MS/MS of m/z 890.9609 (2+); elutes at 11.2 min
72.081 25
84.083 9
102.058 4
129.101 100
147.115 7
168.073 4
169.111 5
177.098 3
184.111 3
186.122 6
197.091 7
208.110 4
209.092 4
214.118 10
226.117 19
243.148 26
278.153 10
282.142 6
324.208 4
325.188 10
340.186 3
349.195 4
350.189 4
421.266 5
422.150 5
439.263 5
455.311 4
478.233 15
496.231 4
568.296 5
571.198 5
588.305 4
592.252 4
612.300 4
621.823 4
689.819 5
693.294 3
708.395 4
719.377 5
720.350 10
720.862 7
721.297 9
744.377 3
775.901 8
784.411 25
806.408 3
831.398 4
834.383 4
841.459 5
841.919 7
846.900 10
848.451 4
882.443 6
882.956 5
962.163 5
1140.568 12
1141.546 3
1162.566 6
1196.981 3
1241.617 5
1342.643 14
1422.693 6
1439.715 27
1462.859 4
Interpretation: VNKPTTYEEIKEAMK, confident
Elemental formula: C78H129N19O26S | Calculated mass: 1779.9077 Da | Precursor error: -0.2 ppm | Share of listed intensity explained: 72% | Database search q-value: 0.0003 | Taxon: Apis mellifera | Neutral mass: 1779.907 Da
Assigned peaks: 72.081 -> imm. V; 84.083 -> imm. K-NH3; 102.058 -> imm. E; 129.101 -> y1-H2O+; 147.115 -> y1+; 186.122 -> a2+; 197.091 -> b2-NH3+; 214.118 -> b2+; 243.148 -> NK internal; 278.153 -> y2+; 324.208 -> b3-H2O+; 325.188 -> b3-NH3+; 349.195 -> y3+; 421.266 -> b4-H2O+; 439.263 -> b4+; 478.233 -> y4+; 588.305 -> b10++; 612.300 -> y10-H2O++; 720.350 -> y12++; 720.862 -> y12++ isotope; 721.297 -> PTTYEE internal; 775.901 -> y13-NH3++; 784.411 -> y13++; 841.459 -> y14++; 848.451 -> y7+; 882.443 -> precursor-NH3++; 882.956 -> precursor-NH3++ isotope; 1140.568 -> y9+; 1241.617 -> y10+; 1342.643 -> y11+; 1422.693 -> y12-NH3+; 1439.715 -> y12+

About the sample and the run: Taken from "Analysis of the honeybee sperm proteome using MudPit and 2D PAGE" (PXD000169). Taxonomy: Apis mellifera. The study catalogues the proteins of honeybee sperm. Sperm was separated from seminal fluid of pooled ejaculates from sexually mature males and analysed by 2D PAGE with LC-MS of spots and by gel-free MudPIT. Conditions of this sample: material: sperm; time: adult male, 2-3 weeks after emergence; method: MudPIT, strong cation exchange then C18, Agilent QTOF. Proteolysis was carried out with trypsin.